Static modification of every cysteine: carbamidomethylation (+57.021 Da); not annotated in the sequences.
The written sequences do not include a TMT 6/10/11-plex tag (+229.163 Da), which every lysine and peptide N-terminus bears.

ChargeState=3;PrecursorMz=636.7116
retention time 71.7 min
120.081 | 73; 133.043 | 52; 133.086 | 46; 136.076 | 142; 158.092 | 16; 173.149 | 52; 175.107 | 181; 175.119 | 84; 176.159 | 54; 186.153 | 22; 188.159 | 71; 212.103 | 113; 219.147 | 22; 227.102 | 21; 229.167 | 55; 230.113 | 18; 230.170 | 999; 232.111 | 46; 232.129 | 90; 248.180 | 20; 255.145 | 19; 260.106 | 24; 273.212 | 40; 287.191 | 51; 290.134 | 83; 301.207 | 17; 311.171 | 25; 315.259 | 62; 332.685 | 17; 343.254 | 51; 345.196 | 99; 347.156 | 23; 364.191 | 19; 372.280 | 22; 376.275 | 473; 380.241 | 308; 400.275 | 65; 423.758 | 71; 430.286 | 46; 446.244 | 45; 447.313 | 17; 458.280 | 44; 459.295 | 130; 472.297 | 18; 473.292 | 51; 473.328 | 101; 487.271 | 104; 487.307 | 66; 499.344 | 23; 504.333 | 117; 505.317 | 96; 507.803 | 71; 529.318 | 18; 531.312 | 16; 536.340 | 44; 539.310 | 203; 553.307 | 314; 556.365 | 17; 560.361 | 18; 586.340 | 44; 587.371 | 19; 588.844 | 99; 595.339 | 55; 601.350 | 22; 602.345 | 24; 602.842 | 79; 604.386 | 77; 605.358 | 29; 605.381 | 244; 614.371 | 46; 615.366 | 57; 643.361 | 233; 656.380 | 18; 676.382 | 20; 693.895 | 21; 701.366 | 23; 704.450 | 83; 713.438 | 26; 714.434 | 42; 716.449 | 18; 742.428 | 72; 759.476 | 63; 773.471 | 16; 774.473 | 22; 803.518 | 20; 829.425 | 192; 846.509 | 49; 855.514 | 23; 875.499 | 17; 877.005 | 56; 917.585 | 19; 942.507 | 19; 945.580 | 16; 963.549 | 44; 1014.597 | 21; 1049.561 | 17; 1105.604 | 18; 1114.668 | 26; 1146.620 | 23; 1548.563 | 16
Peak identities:
  376.275 y1 +K
  504.333 y2 +Q
  605.381 y3 +T
  704.450 y4 +V
  803.518 y5 +V
  963.549 y6 +C
  287.191 b1 +G
  759.476 b3 +KD
  380.241 b3++
  846.509 b4 +S
  423.758 b4++
  945.580 b5 +V
  473.292 b5++
  1105.604 b6 +C
  553.307 b6++
  602.842 b7++ +V
  487.307 y2-NH3
  587.371 y3-H2O
  693.895 b9-H2O++
  917.585 a5
  133.043 imm. C(cam)
  230.170 intact tag
Best hit: GKDSVCVVTQK
Estimated confidence: high, 99%
Lower-ranked matches: none
Mods: only the fixed ones
Monoisotopic mass: 1907.1119 Da
Precursor mass error: +0.6 ppm
Matched intensity: 44%
Bonds covered: 9 of 10
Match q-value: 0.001

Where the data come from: Proteins were digested with trypsin. The instrument in this experiment was Q Exactive; ions were fragmented by HCD.